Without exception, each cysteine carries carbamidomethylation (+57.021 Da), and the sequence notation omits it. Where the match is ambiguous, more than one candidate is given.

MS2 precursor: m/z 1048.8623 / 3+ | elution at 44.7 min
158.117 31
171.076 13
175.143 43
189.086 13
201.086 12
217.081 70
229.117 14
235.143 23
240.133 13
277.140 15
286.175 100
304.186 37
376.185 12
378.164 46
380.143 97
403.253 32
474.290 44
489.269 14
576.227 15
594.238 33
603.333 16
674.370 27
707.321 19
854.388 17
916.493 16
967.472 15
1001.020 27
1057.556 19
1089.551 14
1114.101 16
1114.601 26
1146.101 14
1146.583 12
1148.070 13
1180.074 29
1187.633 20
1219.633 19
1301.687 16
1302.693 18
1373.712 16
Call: not identified

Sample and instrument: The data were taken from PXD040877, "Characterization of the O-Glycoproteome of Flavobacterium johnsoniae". Source species: Flavobacterium johnsoniae UW101. The sample: strain: UW101; material: soluble fraction; extract: SDS-PAGE gel bands, trypsin digest. The proteins underwent trypsin digestion. Mass spectrometer used: Orbitrap Fusion Lumos.